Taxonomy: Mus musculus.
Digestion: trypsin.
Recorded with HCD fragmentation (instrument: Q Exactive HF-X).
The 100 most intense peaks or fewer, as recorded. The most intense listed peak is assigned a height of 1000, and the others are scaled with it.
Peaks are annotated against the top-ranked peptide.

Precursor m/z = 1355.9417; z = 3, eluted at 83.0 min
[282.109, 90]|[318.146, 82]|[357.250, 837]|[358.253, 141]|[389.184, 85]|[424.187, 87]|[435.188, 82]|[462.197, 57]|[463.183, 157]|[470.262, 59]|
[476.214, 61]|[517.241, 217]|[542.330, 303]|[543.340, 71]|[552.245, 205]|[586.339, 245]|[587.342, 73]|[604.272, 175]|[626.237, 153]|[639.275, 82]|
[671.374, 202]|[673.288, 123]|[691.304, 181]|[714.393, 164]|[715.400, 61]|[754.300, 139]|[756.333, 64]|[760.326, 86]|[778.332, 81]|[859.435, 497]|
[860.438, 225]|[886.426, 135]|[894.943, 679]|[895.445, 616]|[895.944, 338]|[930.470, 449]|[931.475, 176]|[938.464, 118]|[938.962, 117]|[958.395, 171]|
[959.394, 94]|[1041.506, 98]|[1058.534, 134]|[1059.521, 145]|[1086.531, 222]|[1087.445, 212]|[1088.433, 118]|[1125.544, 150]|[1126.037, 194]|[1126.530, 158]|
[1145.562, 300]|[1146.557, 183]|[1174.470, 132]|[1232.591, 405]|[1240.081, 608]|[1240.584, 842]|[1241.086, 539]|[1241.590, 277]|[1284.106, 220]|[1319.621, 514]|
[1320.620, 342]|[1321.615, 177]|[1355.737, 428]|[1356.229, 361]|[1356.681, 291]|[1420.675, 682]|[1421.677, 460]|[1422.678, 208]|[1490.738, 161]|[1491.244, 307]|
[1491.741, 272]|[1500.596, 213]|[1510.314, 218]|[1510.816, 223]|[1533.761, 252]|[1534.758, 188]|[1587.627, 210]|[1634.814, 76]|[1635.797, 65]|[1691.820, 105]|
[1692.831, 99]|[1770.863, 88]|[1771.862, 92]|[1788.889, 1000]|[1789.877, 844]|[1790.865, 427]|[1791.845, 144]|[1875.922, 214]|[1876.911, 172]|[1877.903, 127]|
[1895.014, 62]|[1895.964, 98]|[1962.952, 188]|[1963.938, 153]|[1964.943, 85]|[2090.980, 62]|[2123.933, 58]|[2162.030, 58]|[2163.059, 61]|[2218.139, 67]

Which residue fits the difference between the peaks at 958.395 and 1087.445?
The spacing of 129.050 matches glutamate (E), whose residue mass is 129.043.

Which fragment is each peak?
357.25 y3; 542.33 y5; 671.37 y6; 859.44 y8; 930.47 y9; 1058.53 y10; 1145.56 y11; 1232.59 y12; 1319.62 y13; 1420.68 y14; 1533.76 y15; 1634.81 y16; 1691.82 y17; 1788.89 y18; 894.94 y18^2+; 1875.92 y19; 938.46 y19^2+; 1962.95 y20; 2090.98 y21; 2162.03 y22; 1240.08 y25^2+; 463.18 b4; 626.24 b5; 754.30 b6; 958.40 b8; 1087.45 b9; 1174.47 b10; 1500.60 b12; 1587.63 b13; 1041.51 y10-NH3; 1770.86 y18-H2O; 886.43 y18-NH3^2+; 282.11 b3-H2O; 435.19 a4; 318.15 int PGY; 389.18 int PGYA; 424.19 int PYY; 462.20 int QGFE; 470.26 int PGTLT; 517.24 int PGYAQ; 552.25 int PYYQ; 604.27 int PGYAQS; 756.33 int PYYQGF; 358.25 y3 M+1; 860.44 y8 M+1; 895.45 y18^2+ M+1; 895.94 y18^2+ M+2; 931.48 y9 M+1; 938.96 y19^2+ M+1; 959.39 b8 M+1; 1146.56 y11 M+1; 1240.58 y25^2+ M+1; 1241.09 y25^2+ M+2; 1241.59 y25^2+ M+3; 1320.62 y13 M+1; 1321.62 y13 M+2; 1421.68 y14 M+1; 1422.68 y14 M+2; 1534.76 y15 M+1; 1692.83 y17 M+1; 1771.86 y18-H2O M+1; 1876.91 y19 M+1; 1877.90 y19 M+2

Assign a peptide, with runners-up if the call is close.
DSPYYQGFESYYSPGYAQSSPGTLTSSSQAGMEGQPLK
Chance of being right: 0.99